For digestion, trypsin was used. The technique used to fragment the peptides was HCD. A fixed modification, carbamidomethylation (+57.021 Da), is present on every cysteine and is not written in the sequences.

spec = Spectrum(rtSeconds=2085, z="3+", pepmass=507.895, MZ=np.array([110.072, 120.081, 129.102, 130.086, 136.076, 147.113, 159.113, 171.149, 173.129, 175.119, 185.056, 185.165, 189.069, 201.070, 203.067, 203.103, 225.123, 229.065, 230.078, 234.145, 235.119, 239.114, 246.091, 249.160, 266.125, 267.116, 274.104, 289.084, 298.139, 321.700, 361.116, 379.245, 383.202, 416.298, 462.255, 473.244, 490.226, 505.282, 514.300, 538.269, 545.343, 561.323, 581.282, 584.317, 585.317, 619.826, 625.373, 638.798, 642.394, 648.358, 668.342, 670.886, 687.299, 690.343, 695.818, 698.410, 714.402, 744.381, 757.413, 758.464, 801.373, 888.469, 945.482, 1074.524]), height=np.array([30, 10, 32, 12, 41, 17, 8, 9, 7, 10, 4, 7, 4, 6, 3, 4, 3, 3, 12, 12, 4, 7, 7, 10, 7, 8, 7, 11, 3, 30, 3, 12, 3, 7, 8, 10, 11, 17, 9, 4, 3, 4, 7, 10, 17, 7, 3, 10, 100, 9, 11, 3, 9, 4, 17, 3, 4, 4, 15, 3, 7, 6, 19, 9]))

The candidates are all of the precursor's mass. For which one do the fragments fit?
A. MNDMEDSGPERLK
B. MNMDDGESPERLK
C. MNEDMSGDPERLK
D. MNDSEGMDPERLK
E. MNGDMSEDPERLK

D.

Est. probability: 0.99
Explained peaks:
129.102: y1-H2O
130.086: y1-NH3
147.113: y1
185.056: int(DS-H2O)
189.069: int(GM)
203.067: int(DS)
229.065: b2-NH3
230.078: int(ND)
246.091: b2
274.104: int(SEG)
321.700: y5++
361.116: b3
383.202: int(PER)
416.298: y3
473.244: y8++
545.343: y4
581.282: y10++
638.798: y11++
642.394: y5
687.299: y12-NH3++
695.818: y12++
757.413: y6
888.469: y7
945.482: y8
1074.524: y9